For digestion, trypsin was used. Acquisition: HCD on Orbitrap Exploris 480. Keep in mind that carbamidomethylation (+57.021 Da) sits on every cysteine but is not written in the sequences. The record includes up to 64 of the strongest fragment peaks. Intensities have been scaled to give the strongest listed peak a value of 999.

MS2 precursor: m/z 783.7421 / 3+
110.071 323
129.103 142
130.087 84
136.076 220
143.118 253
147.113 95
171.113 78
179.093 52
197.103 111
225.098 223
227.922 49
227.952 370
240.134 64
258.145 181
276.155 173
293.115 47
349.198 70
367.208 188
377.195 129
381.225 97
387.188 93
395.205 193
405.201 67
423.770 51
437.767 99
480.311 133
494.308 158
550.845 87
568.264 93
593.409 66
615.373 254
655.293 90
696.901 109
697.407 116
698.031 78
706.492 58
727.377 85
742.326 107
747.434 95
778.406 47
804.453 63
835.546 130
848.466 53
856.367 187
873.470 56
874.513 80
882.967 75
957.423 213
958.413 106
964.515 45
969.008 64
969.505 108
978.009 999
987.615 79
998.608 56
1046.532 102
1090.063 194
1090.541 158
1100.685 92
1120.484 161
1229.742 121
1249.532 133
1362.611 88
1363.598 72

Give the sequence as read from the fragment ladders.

Precursor: m/z 783.7421; charge: 3+; neutral mass: 2348.204 Da.

With water plus a proton (19.018) as the starting point, the y ladder from the C-terminus reads:
y1 147.113: +128.095 = K
y2 276.155: +129.042 = E
y3 405.201: +129.046 = E
y4 568.264: +163.063 = Y
y5 655.293: +87.029 = S
y6 742.326: +87.033 = S
y7 856.367: +114.041 = N
y8 957.423: +101.056 = T
y9 1120.484: +163.061 = Y
y10 1249.532: +129.048 = E
y11 1362.611: +113.079 = L/I
The last y ion falls 986.60 short of MH+, which corresponds to an unread stretch

The b series is read from the N-terminus and starts from a proton (1.007):
b2 171.113: +170.106 = maybe A + V, or G + L/I; order not shown
b3 258.145: +87.032 = S
b4 395.205: +137.060 = H
b(n) 874.513: +479.308 = an unread stretch
b(n) 987.615: +113.102 = L/I
b(n) 1100.685: +113.070 = L/I
b(n) 1229.742: +129.057 = E

Putting the steps together: {170.106}SH{479.308}LLEYTNSSYEEK. This is not a full sequence. Mass does not tell L from I, so L stands for either.

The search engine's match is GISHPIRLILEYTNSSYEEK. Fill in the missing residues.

The gap of 170.106 is GI, calculated 170.106.
The gap of 479.308 is PIRL, calculated 479.322.
The peptide's calculated mass is 2348.201 Da.

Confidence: 0.99
Fragment matches: [(110.071, "Imm-H"), (129.103, "y1-H2O+"), (130.087, "y1-NH3+"), (136.076, "Imm-Y"), (143.118, "a2+"), (147.113, "y1+"), (171.113, "b2+"), (197.103, "int. SH-CO"), (225.098, "int. SH"), (240.134, "b3-H2O+"), (258.145, "b3+"), (276.155, "y2+"), (293.115, "int. EY"), (367.208, "a4+"), (377.195, "b4-H2O+"), (381.225, "b7++"), (387.188, "y3-H2O+"), (395.205, "b4+"), (405.201, "y3+"), (437.767, "b8++"), (494.308, "b9++"), (550.845, "b10++"), (568.264, "y4+"), (615.373, "b11++"), (655.293, "y5+"), (696.901, "b12++"), (697.407, "b12++ 13C"), (698.031, "y17+++"), (742.326, "y6+"), (747.434, "b13++"), (804.453, "b14++"), (856.367, "y7+"), (874.513, "b8+"), (882.967, "b16-NH3++"), (957.423, "y8+"), (964.515, "b17-NH3++"), (969.008, "y16-H2O++"), (969.505, "y16-NH3++"), (978.009, "y16++"), (987.615, "b9+"), (1046.532, "y17++"), (1090.063, "y18++"), (1100.685, "b10+"), (1120.484, "y9+"), (1229.742, "b11+"), (1249.532, "y10+"), (1362.611, "y11+")]